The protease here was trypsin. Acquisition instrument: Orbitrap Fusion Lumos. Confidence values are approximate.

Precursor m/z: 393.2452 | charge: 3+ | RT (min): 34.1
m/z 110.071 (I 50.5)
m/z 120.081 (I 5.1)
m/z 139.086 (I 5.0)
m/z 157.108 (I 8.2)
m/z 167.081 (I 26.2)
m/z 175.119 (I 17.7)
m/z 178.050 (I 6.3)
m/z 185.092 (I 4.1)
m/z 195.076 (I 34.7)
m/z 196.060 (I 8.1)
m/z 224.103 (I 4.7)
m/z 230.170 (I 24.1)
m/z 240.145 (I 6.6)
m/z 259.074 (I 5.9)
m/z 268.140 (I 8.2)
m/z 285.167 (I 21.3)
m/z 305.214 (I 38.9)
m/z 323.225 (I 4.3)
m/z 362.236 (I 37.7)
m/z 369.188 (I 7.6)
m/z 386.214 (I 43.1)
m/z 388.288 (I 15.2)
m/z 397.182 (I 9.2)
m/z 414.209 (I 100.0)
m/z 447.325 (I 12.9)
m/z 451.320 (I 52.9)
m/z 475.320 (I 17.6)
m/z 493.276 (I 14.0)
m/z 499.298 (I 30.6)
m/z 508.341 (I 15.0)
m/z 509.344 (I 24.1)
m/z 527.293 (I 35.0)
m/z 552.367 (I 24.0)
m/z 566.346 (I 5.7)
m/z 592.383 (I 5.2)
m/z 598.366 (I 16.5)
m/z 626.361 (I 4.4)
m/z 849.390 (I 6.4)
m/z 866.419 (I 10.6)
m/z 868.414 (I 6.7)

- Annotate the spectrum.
  451.320 -> y1 | 552.367 -> y2 | 285.167 -> b2 | 414.209 -> b3 | 527.293 -> b4 | 626.361 -> b5 | 268.140 -> b2-17 | 397.182 -> b3-17 | 386.214 -> a3 | 499.298 -> a4 | 598.366 -> a5 | 305.214 -> whole tag

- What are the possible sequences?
  RQELVTK[TMTpro] 0.99